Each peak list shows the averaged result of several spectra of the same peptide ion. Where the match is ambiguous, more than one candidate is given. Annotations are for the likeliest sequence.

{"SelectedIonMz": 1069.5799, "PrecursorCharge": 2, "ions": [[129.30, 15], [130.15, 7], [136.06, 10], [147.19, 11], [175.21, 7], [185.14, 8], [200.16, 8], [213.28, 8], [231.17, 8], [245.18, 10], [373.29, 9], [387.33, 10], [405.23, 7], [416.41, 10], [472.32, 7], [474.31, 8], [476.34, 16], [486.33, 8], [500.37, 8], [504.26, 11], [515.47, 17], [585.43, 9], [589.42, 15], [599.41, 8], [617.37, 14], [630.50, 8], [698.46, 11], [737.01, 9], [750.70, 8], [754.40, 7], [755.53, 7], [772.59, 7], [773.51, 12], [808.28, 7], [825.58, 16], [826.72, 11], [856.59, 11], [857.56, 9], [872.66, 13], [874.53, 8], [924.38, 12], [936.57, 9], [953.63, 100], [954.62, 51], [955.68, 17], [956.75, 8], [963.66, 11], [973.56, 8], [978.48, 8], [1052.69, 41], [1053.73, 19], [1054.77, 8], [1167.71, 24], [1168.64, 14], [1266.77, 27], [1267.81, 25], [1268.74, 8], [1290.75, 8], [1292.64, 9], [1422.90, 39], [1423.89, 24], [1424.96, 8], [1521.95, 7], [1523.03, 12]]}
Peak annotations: 147.19 y1 +K; 416.41 y3 +LR; 515.47 y4 +V; 630.50 y5 +D; 856.59 y7 +PE; 953.63 y8 +P; 1052.69 y9 +V; 1266.77 y11 +VD; 1422.90 y13 +GV; 1521.95 y14 +V; 963.66 y18^2; 213.28 b2 +VI; 617.37 b6; 773.51 b8 +VG; 872.66 b9 +V; 936.57 y8-17; 599.41 b6-18; 698.46 b7-18; 755.53 b8-18; 185.14 a2; 373.29 a4; 589.42 a6; 1167.71 y10 or b12-18; 954.62 y8 iso1; 1053.73 y9 iso1; 1267.81 y11 iso1; 1423.89 y13 iso1
Possible identities:
  VIMGSEVGVVDVPPEDVLRK	confident
Modified residues: none
Molecular formula: C94H160N24O30S
Bonds covered: 12 of 19

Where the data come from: The origin of the sample is Zea mays. The spectra were recorded with HCD fragmentation. The fragment scans are low resolution (about ±0.5 m/z).